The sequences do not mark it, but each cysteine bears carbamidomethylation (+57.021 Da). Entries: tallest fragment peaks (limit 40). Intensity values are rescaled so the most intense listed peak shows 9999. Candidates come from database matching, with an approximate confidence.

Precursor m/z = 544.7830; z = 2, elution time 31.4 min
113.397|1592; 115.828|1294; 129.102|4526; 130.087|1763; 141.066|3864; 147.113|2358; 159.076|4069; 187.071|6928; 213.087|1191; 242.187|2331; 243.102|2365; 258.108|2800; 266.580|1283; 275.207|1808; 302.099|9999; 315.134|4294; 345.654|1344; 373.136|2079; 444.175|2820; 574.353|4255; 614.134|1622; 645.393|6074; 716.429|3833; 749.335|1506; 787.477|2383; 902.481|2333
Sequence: ADDAAAGELKK
Probability: 99%
Modified residues: none
Elemental formula: C45H77N13O18
Precursor mass error: +0.5 ppm
Explained intensity: 75%
Cleavages seen: 7 of 10
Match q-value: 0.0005
Source protein: Aminomethyltransferase (LOC112281392, A0A2K1KNH7)
Organism: Physcomitrium patens
Neutral mass: 1087.551 Da
Specificity: one end was not made by the enzyme
Order taken from the database: A1-D2, G7-L9
Fragment assignments: {"y1-H2O": 129.102, "y1-NH3": 130.087, "y1": 147.113, "a2": 159.076, "b2": 187.071, "internal LK": 242.187, "internal DAA": 258.108, "y2": 275.207, "b3": 302.099, "b4": 373.136, "b5": 444.175, "y5": 574.353, "y6": 645.393, "y7": 716.429, "y8": 787.477, "y9": 902.481}

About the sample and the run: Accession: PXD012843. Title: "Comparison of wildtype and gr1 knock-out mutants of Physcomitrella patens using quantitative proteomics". The sample was sourced from Physcomitrium patens. The sample: material: protonema; treatment: high light; time: 1 h; mixed genotypes: wild type background (plastid roGFP2 sensor line) and gr1 knockout. The enzyme used for digestion was trypsin. Mass spectrometer: Q Exactive. Fragmentation method: HCD.